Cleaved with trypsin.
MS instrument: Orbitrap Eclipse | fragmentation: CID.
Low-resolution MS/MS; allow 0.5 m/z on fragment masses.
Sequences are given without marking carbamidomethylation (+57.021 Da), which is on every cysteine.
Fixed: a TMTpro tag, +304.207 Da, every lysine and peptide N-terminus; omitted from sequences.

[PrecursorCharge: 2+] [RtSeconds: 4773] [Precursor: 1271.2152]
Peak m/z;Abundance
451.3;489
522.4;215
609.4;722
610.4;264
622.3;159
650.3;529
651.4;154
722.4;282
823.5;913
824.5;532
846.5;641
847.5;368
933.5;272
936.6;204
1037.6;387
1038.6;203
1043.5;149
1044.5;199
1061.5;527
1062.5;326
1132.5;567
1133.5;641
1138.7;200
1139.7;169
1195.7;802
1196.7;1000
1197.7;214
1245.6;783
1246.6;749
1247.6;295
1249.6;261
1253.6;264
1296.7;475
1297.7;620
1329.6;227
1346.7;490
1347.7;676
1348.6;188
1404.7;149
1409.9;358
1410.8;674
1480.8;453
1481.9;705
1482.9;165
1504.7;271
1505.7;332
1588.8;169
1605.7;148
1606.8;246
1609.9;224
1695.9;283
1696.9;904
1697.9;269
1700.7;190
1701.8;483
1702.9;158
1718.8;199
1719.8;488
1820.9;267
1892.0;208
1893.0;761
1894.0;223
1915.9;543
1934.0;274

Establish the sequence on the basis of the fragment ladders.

The precursor appears at m/z 1271.2152 with charge 2+; its neutral mass is 2540.416 Da.

Reading the y ions from the C-terminus, with water plus a proton (19.018) as the start:
y1 451.3: +432.3 = K(+304.21)
y2 522.4: +71.1 = A
y3 609.4: +87.0 = S
y4 722.4: +113.0 = L/I
y5 823.5: +101.1 = T
y6 936.6: +113.1 = L/I
y7 1037.6: +101.0 = T
y8 1138.7: +101.1 = T
y9 1195.7: +57.0 = G
y10 1296.7: +101.0 = T
y11 1409.9: +113.2 = L/I
y12 1480.8: +70.9 = A
y14 1695.9: +215.1 = maybe N + T, or Q + S; order not shown
y16 1892.0: +196.1 = maybe P + V; order not shown
Delta mass, final y ion to intact peptide (MH+): 649.4 = an unassigned stretch

The b ions, taken from the N-terminus, build up from a proton (1.007):
b? 650.3: +649.3 = an unassigned stretch
b? 846.5: +196.2 = maybe P + V; order not shown
b? 933.5: +87.0 = S
b? 1061.5: +128.0 = Q
b? 1132.5: +71.0 = A
b? 1245.6: +113.1 = L/I
b? 1346.7: +101.1 = T
b? 1504.7: +158.0 = maybe A + S, or G + T; order not shown
b? 1605.7: +101.0 = T
b? 1718.8: +113.1 = L/I

Reading, N- to C-terminus: <649.3><196.2>SQALTGTTLTLSAK (unresolved stretches are given as masses). Each L may be isoleucine.

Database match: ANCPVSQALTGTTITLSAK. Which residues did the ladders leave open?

(+304.21)-ANC(+57.02) accounts for the 649.3 gap (calc. 649.318).
PV accounts for the 196.2 gap (calc. 196.121).
Calculated mass 2540.413 Da; observed 2540.416 Da.

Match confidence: 0.99
Peak annotations:
* 451.3 = y1
* 522.4 = y2
* 609.4 = y3
* 610.4 = y3 isotope
* 622.3 = a3
* 650.3 = b3
* 651.4 = b3 isotope
* 722.4 = y4
* 823.5 = y5
* 824.5 = y5 isotope
* 846.5 = b5
* 847.5 = b5 isotope
* 933.5 = b6
* 936.6 = y6
* 1037.6 = y7
* 1038.6 = y7 isotope
* 1043.5 = b7-H2O
* 1044.5 = b7-NH3
* 1061.5 = b7
* 1062.5 = b7 isotope
* 1132.5 = b8
* 1138.7 = y8
* 1139.7 = y8 isotope
* 1195.7 = y9
* 1245.6 = b9
* 1246.6 = b9 isotope
* 1296.7 = y10
* 1329.6 = b10-NH3
* 1346.7 = b10
* 1409.9 = y11
* 1480.8 = y12
* 1504.7 = b12
* 1588.8 = b13-NH3
* 1605.7 = b13
* 1695.9 = y14
* 1701.8 = b14-NH3
* 1702.9 = b14-NH3 isotope
* 1718.8 = b14
* 1892.0 = y16